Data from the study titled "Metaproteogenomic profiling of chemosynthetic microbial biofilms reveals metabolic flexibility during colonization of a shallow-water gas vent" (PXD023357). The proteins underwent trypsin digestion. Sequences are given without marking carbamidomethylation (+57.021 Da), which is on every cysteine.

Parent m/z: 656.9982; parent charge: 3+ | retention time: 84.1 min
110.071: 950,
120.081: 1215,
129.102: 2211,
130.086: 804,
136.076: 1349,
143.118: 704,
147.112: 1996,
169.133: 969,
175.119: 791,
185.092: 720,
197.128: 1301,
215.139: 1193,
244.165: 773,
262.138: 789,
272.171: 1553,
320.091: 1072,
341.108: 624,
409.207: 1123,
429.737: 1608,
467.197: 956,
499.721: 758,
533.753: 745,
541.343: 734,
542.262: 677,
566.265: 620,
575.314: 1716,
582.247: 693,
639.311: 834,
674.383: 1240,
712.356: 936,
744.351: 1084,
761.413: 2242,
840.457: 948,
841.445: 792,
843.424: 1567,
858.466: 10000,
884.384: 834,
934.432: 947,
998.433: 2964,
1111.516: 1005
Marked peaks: 110.071: immonium H, 129.102: y1-H2O, 130.086: y1-NH3, 147.112: y1, 185.092: internal PS, 320.091: b3, 429.737: y8++, 467.197: internal HTNN, 499.721: b9++, 575.314: y5, 674.383: y6, 761.413: y7, 840.457: y8-H2O, 841.445: y8-NH3, 858.466: y8, 884.384: b8, 934.432: b9-CH4SO, 998.433: b9, 1111.516: b10
Likeliest peptide: GDM[+15.9949]IVHTNNLPSVSNNLK
Probability: 90%
Modifications: oxidation on M3; Chemical formula: C82H137N25O29S; Calculated mass: 1967.9735 Da; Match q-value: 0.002; Order not fixed by the main ion series: G1-M3, I4-N8, S14-L17